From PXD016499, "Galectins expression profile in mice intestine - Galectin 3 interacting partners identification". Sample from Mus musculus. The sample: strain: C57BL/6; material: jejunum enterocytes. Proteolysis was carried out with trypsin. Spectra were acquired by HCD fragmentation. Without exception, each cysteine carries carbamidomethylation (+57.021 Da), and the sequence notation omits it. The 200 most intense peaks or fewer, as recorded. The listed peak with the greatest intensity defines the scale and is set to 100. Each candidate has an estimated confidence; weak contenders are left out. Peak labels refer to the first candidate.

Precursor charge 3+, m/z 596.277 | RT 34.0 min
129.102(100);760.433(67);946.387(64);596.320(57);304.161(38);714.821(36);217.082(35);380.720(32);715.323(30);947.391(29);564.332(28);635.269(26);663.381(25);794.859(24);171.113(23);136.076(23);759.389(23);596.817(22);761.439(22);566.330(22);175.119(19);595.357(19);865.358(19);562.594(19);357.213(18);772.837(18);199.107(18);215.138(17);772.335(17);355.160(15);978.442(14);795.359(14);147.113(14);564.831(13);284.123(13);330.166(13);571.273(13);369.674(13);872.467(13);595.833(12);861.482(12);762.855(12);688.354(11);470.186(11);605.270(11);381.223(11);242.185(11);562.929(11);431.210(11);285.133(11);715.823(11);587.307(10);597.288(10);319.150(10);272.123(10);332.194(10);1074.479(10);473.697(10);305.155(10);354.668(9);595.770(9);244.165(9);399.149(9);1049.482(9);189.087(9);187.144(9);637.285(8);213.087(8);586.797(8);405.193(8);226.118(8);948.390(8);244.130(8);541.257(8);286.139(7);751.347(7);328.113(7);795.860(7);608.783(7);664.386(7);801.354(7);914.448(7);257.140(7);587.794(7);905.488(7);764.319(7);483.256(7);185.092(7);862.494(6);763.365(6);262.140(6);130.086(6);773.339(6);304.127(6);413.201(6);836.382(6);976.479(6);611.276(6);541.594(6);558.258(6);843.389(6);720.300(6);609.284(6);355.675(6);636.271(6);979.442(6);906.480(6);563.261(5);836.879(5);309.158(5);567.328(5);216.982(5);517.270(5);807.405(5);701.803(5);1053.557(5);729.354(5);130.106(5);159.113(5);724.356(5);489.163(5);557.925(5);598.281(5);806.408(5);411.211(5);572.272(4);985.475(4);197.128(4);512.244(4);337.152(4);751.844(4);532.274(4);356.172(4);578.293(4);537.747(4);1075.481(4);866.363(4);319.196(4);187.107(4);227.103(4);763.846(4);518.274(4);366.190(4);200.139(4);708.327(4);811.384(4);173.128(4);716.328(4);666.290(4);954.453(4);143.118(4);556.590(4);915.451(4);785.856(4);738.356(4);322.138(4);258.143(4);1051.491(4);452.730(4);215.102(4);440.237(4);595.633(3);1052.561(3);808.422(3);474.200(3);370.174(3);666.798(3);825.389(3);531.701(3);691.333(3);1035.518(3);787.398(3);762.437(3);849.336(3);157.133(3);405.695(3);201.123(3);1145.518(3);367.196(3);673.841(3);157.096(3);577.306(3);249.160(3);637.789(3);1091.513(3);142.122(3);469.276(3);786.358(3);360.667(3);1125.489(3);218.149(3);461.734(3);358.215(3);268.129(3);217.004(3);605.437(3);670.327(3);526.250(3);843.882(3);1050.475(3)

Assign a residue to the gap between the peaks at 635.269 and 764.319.
Gap 129.050: glutamate (E), residue mass 129.043.

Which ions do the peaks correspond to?
147.113 y1; 262.140 y2; 635.269 y5; 764.319 y6; 865.358 y7; 978.442 y8; 1049.482 y9; 637.285 y11^2; 701.803 y12^2; 751.347 y13^2; 794.859 y14^2; 843.389 y15^2; 562.594 y15^3; 199.107 b2; 369.674 b7^2; 405.193 b8^2; 461.734 b9^2; 129.102 y1-H2O; 130.086 y1-NH3; 244.130 y2-H2O; 571.273 y5-CH4SO; 914.448 y8-CH4SO; 785.856 y14-H2O^2; 811.384 y15-CH4SO^2; 268.129 b3-H2O; 360.667 b7-H2O^2; 452.730 b9-H2O^2; 171.113 a2; 130.106 y1-H2O M+1; 370.174 b7^2 M+1; 405.695 b8^2 M+1; 562.929 y15^3 M+1; 563.261 y15^3 M+2; 572.272 y5-CH4SO M+1; 636.271 y5 M+1; 637.789 y11^2 M+1; 751.844 y13^2 M+1; 786.358 y14-H2O^2 M+1; 795.359 y14^2 M+1; 795.860 y14^2 M+2; 866.363 y7 M+1; 915.451 y8-CH4SO M+1; 979.442 y8 M+1

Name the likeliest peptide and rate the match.
TPSVESHALTEPM[+15.9949]EDK
Assignment confidence: near certain
Apparently also in the isolation window: IKDPDAAKPEDWDER (3+), giving 175.119 y1; 242.185 b2; 304.161 y2; 357.213 b3; 605.270 y4; 849.336 y6; 946.387 y7; 1074.479 y8; 1145.518 y9